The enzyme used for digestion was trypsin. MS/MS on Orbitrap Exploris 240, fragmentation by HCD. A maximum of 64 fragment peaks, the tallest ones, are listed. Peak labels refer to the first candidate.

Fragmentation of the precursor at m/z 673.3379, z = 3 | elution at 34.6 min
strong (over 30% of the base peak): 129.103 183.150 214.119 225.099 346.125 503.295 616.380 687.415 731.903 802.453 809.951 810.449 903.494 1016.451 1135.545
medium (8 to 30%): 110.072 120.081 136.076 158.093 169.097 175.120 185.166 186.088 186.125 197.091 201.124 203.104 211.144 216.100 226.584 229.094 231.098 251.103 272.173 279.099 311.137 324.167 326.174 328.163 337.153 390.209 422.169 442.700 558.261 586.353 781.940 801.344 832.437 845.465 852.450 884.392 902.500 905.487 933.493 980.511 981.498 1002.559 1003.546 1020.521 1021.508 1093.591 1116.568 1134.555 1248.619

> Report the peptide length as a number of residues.
Residue count: 18.

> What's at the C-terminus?
Residue: arginine (R).

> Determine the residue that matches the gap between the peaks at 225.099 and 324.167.
They sit 99.068 apart, and that matches valine (V) (residue mass 99.068).

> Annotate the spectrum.
110.072 immonium H | 136.076 immonium Y | 158.093 y1-NH3 | 175.120 y1 | 225.099 b2 | 324.167 b3 | 337.153 b6(2+) | 390.209 y3 | 442.700 b8-H2O(2+) | 503.295 y4 | 558.261 b5 | 616.380 y5 | 687.415 y6 | 801.344 b7 | 802.453 y7 | 884.392 b8-H2O | 903.494 y8 | 1002.559 y9 | 1016.451 b9

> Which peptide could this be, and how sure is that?
* SHVYADQTNVTDAIIQSR - confident